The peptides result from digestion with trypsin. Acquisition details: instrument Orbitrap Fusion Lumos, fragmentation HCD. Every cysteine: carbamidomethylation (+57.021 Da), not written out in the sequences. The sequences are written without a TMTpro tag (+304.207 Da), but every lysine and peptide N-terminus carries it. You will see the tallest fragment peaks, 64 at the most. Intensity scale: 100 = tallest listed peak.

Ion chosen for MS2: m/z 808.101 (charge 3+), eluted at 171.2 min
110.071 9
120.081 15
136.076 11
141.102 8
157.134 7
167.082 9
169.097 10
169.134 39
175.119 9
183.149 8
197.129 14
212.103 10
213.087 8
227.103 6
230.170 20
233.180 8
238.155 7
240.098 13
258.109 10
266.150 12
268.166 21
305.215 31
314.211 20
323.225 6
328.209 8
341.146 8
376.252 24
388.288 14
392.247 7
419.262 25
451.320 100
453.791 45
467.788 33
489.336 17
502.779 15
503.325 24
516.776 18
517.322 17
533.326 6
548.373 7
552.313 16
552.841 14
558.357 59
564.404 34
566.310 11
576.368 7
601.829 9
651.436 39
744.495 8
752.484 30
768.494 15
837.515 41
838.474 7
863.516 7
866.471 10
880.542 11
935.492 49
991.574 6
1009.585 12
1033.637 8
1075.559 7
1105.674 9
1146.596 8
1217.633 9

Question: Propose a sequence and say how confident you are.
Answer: ALS[Phospho]PLS[Phospho]PVAIEQTSLK
How sure: 99%
Could also be: n/a

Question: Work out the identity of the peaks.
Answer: 268.166 -> internal-PVA, 305.215 -> cleaved tag, 376.252 -> b1, 451.320 -> y1, 489.336 -> b2, 558.357 -> b3-98, 564.404 -> y2, 651.436 -> y3, 752.484 -> y4, 768.494 -> b5-98, 838.474 -> a5, 863.516 -> y5-17, 866.471 -> b5, 880.542 -> y5, 935.492 -> b6-98, 991.574 -> y6-18, 1009.585 -> y6

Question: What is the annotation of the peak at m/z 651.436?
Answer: The peak at m/z 651.436 is the ion y3, which here means the last 3 residues (SLK), charge 1+.

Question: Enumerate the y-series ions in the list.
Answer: y1, y2, y3, y4, y5 and y6.

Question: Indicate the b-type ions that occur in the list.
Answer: b1, b2 and b5.

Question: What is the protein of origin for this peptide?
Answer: Zinc finger protein 521 (ZNF521, Q96K83), residues 603 to 618.